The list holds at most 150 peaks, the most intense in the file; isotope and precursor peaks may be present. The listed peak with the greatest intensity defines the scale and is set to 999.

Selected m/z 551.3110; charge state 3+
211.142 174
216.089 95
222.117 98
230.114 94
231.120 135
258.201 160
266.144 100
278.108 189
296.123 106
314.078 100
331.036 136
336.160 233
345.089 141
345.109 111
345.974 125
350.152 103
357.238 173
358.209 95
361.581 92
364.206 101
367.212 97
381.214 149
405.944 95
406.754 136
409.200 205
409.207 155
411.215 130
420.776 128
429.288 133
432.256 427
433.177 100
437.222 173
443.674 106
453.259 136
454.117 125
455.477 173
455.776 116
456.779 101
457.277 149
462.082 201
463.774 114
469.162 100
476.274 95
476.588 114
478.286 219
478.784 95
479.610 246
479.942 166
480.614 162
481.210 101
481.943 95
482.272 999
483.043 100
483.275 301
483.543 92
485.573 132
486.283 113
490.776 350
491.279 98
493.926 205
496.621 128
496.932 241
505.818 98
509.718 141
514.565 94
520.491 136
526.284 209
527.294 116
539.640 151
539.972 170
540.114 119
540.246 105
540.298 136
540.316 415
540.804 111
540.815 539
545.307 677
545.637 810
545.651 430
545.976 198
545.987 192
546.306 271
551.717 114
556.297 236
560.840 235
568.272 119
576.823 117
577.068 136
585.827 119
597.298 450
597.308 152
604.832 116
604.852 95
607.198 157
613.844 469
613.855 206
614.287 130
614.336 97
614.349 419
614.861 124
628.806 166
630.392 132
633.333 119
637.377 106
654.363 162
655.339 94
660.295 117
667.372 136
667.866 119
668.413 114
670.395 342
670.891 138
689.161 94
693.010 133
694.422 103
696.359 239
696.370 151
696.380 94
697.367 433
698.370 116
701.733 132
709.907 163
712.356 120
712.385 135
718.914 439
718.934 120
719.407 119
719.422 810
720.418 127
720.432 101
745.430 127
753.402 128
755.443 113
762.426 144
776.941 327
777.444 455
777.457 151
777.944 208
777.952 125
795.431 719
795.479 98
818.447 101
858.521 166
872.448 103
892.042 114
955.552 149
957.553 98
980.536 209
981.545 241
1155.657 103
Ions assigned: 482.272 y4, 597.298 y5, 696.370 y6, 795.431 y7, 980.536 y9, 490.776 y9²⁺, 540.316 y10²⁺, 613.844 y11²⁺, 670.395 y12²⁺, 718.914 y13²⁺, 479.610 y13³⁺, 762.426 y14²⁺, 585.827 b11²⁺, 753.402 b14²⁺, 367.212 y3-H2O, 453.259 y8-H2O²⁺, 604.832 y11-H2O²⁺, 709.907 y13-H2O²⁺, 296.123 b3-NH3, 409.207 b4-NH3, 654.363 b6-H2O, 655.339 b6-NH3, 712.356 b7-NH3, 576.823 b11-H2O²⁺, 545.307 precursor-H2O³⁺, 545.637 precursor-NH3³⁺, 358.209 internal-PIF, 432.256 internal-FVGK, 457.277 internal-PIFV, 479.942 y13³⁺ isotope, 483.275 y4 isotope, 491.279 y9²⁺ isotope, 540.815 y10²⁺ isotope, 545.976 precursor-NH3³⁺ isotope, 546.306 precursor-NH3³⁺ 2nd isotope, 670.891 y12²⁺ isotope, 981.545 y9 isotope
Peptide call: QSPIFVGKVVDPTHK - toss-up, 50%; or QSPLFVGKVVDPTHK - toss-up, 50%
The sequence fits with Ile and with Leu.

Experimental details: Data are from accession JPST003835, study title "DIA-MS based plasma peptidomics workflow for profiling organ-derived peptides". Sample species: Mus musculus. Sample details: material: plasma; extract: endogenous peptide extract. Measurement was carried out with no protease digestion. Analysis was carried out on timsTOF HT.